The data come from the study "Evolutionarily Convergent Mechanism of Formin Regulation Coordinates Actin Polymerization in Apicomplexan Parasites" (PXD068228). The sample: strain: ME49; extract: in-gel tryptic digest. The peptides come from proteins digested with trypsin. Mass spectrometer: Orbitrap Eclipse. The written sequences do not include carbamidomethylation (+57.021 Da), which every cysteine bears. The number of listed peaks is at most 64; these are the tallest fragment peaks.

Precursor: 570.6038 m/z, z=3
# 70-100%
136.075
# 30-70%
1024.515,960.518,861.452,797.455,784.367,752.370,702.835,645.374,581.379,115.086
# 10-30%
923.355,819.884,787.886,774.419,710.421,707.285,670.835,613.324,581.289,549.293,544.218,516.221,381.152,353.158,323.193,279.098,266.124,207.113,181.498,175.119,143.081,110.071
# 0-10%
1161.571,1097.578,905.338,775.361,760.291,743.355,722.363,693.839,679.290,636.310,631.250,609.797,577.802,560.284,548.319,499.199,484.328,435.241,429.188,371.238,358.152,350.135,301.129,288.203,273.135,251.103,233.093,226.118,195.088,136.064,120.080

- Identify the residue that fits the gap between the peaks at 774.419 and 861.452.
  Observed 87.033, residue mass 87.032, matched to serine (S).

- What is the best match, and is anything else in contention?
  AAYDAGHYSEPLM[Oxidation]LR
How sure: high, 99%
Lower-ranked matches: none close

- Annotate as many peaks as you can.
  * 136.075 = imm. Y
* 960.518 = y8-CH4SO+
* 1024.515 = y8+
* 861.452 = y7+
* 645.374 = y5+
* 115.086 = a2+
* 581.379 = y5-CH4SO+
* 797.455 = y7-CH4SO+
* 784.367 = y13++
* 702.835 = y12++
* 752.370 = y13-CH4SO++
* 143.081 = b2+
* 670.835 = y12-CH4SO++
* 110.071 = imm. H
* 581.289 = y9++
* 323.193 = y5++
* 381.152 = int. DAGH
* 175.119 = y1+
* 819.884 = y14++
* 549.293 = y9-CH4SO++
* 787.886 = y14-CH4SO++
* 774.419 = y6+
* 266.124 = int. AGH
* 279.098 = int. YD
* 710.421 = y6-CH4SO+
* 484.328 = y4-CH4SO+
* 195.088 = int. GH
* 435.241 = y3+
* 251.103 = int. YS
* 350.135 = int. AYD
* 301.129 = int. HY
* 273.135 = int. HY-CO
* 775.361 = y13-H2O++
* 429.188 = int. AGHY
* 1097.578 = y9-CH4SO+
* 358.152 = int. GHY
* 577.802 = y10-CH4SO++
* 288.203 = y2+
* 609.797 = y10++
* 636.310 = y11-H2O++
* 548.319 = y4+
* 233.093 = int. YS-H2O
* 1161.571 = y9+
* 371.238 = y3-CH4SO+

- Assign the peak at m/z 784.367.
  The peak at m/z 784.367 is the ion y13++, which here means the last 13 residues (YDAGHYSEPLMLR), charge 2+.

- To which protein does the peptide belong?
  Helicase associated domain (Ha2) protein (TGME49_318440, A0A125YMN8), residues 996 to 1010.

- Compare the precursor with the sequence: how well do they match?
  Theoretical m/z 570.6032; mass error +1.0 ppm.

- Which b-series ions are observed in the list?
  b2.